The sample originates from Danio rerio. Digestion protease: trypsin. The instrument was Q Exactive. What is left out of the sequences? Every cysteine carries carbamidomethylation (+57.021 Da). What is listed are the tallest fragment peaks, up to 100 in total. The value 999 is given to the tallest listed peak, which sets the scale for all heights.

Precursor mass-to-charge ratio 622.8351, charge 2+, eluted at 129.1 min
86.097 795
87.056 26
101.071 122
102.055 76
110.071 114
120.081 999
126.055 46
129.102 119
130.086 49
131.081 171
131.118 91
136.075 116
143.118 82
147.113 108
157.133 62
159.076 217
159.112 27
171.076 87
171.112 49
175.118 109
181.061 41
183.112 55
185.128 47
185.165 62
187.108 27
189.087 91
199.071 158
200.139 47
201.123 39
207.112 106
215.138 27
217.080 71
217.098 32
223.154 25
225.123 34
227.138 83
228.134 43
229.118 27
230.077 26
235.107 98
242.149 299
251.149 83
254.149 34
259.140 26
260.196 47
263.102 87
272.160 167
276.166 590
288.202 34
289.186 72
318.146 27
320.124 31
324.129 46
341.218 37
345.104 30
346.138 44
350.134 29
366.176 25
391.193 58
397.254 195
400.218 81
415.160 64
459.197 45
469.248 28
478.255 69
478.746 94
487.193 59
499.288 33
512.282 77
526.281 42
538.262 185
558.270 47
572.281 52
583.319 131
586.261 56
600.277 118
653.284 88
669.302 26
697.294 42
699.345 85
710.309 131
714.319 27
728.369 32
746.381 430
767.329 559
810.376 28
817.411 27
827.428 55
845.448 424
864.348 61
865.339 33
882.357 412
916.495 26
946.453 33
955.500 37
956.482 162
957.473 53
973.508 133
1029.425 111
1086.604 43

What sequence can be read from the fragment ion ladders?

Precursor: m/z 622.8351; charge: 2+; neutral mass: 1243.656 Da.

Stepping through the y ions from the C-terminus, beginning from water plus a proton (19.018):
y1 147.113: +128.095 = K
y2 260.196: +113.083 = L/I
y3 397.254: +137.058 = H
y4 512.282: +115.028 = D
y5 583.319: +71.037 = A
y6 746.381: +163.062 = Y
y7 845.448: +99.067 = V
y8 973.508: +128.060 = Q
MH+ - last y ion: 271.15 = a gap (residues unknown)

Starting from a proton (1.007), the b series reads from the N-terminus:
b2 159.076: +158.069 = perhaps A + S, or G + T (order unknown)
b3 272.160: +113.084 = L/I
b4 400.218: +128.058 = Q
b5 499.288: +99.070 = V

These singly charged ions give only part of the sequence: <158.069>LQVYADHLK. Each L may be isoleucine.

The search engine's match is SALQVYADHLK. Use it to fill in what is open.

The gap of 158.069 is SA, calculated 158.069.
Calculated mass 1243.656 Da; observed 1243.656 Da.

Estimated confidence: 0.99
Labelled peaks:
- 86.097: imm. L/I
- 101.071: imm. Q
- 110.071: imm. H
- 129.102: y1-H2O
- 130.086: y1-NH3
- 131.081: a2
- 136.075: imm. Y
- 147.113: y1
- 159.076: b2
- 254.149: b3-H2O
- 260.196: y2
- 272.160: b3
- 324.129: int(ADH)
- 341.218: int(LQV)
- 350.134: int(YAD)
- 366.176: int(DHL)
- 397.254: y3
- 400.218: b4
- 478.255: y8-H2O 2+
- 478.746: y8-NH3 2+
- 487.193: int(YADH)
- 499.288: b5
- 512.282: y4
- 583.319: y5
- 728.369: y6-H2O
- 746.381: y6
- 845.448: y7
- 955.500: y8-H2O
- 956.482: y8-NH3
- 973.508: y8